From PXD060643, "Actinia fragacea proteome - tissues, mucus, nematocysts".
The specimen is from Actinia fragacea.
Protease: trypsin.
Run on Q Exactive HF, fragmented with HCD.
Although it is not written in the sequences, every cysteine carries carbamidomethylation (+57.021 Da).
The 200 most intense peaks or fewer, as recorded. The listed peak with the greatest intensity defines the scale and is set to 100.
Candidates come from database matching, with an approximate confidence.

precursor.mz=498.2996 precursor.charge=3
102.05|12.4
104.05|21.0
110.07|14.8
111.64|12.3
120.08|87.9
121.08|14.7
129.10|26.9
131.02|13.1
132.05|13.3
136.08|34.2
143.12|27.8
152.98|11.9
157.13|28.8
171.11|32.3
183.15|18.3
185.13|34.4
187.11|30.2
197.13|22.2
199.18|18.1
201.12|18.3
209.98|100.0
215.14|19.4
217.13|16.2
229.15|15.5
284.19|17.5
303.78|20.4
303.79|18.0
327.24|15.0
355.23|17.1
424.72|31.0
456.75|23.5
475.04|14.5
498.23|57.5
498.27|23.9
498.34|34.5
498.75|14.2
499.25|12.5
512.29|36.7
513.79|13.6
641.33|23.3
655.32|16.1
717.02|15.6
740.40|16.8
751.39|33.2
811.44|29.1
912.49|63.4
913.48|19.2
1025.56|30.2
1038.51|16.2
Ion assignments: 102.05 is immonium E | 110.07 is immonium H | 143.12 is a2 | 171.11 is b2 | 284.19 is b3 | 327.24 is a4 | 355.23 is b4 | 456.75 is y8++ | 512.29 is y4 | 641.33 is y5 | 740.40 is y6 | 811.44 is y7 | 912.49 is y8 | 1025.56 is y9
Likeliest peptide: LGLAILTAVEHLSR
Assignment confidence: confident, 99%
Modifications: none
Molecular formula: C67H117N19O19
Calculated monoisotopic mass: 1491.8773 Da
Error: -0.2 ppm
Bond coverage: 9 of 13
From protein: Uncharacterized protein LOC116301932 (LOC116301932, A0A6P8IJP1)
Precursor neutral mass: 1491.877 Da